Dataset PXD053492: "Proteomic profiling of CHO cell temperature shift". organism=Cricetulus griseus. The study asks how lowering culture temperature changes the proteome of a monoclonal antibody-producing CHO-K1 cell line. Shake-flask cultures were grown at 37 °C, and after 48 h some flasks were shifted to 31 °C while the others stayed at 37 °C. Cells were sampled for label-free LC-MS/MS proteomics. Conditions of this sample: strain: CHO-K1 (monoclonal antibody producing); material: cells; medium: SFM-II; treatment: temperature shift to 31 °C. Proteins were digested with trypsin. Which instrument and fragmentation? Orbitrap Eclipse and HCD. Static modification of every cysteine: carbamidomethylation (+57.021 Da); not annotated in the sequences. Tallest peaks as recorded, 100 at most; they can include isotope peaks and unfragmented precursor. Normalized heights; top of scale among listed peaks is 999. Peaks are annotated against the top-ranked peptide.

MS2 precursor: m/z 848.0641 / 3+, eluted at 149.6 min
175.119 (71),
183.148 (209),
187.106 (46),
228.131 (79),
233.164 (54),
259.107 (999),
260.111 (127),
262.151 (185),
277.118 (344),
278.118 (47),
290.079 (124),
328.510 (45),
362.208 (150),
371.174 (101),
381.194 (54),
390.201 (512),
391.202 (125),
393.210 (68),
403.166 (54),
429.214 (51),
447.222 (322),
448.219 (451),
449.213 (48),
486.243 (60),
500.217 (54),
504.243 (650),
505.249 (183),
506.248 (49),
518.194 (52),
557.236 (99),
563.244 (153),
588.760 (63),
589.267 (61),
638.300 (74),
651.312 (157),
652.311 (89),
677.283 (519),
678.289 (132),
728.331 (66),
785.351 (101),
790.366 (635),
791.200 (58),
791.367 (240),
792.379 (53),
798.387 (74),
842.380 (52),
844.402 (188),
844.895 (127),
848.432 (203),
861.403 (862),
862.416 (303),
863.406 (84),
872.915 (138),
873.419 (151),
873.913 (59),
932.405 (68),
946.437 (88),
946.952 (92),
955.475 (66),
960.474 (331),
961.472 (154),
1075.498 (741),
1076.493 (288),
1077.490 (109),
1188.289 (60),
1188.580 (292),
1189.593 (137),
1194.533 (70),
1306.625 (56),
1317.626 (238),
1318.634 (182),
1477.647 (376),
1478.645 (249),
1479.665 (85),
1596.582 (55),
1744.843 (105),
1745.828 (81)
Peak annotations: 175.119 [y1+ +R], 262.151 [y2+ +S], 448.219 [y4+ +GE], 563.244 [y5+ +D], 677.283 [y6+ +N], 790.366 [y7+ +L], 861.403 [y8+ +A], 960.474 [y9+ +V], 1075.498 [y10+ +D], 1188.580 [y11+ +I], 1317.626 [y12+ +E], 1477.647 [y13+ +C], 844.402 [y15++ +PI], 872.915 [y16++ +G], 946.437 [y17++ +F], 277.118 [b2+ +[Acetyl]-SF], 390.201 [b3+ +L], 447.222 [b4+ +G], 504.243 [b5+ +G], 651.312 [b6+ +F], 798.387 [b7+ +F], 259.107 [b2-H2O+], 429.214 [b4-H2O+], 362.208 [a3+], 842.380 [p-NH3+++], 228.131 [int(LN)], 290.079 [int(CE)], 371.174 [int(PIC)], 403.166 [int(ICE)], 500.217 [int(PICE)], 518.194 [int(CEID)], 728.331 [int(PICEID)], 260.111 [b2-H2O+ 13C], 278.118 [b2+ 13C], 391.202 [b3+ 13C], 505.249 [b5+ 13C], 506.248 [b5+ 13C2], 652.311 [b6+ 13C], 678.289 [y6+ 13C], 791.367 [y7+ 13C], 873.419 [y16++ 13C], 961.472 [y9+ 13C], 1076.493 [y10+ 13C], 1077.490 [y10+ 13C2], 1189.593 [y11+ 13C], 1318.634 [y12+ 13C], 1478.645 [y13+ 13C]
Match: [Acetyl]-SFLGGFFGPICEIDVALNDGESR
Estimated confidence: 0.99
Other contenders: none
Modified residues: acetylation on the N-terminus
Elemental formula: C113H168N28O37S
Calculated mass: 2541.1846 Da
Bond coverage: 19 of 22
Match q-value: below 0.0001
Protein: VPS26 retromer complex component A (Vps26a, A0A8C2LYK8)
Organism: Cricetulus griseus
Stretches of unproven order: S1-F2, P9-I10, G20-E21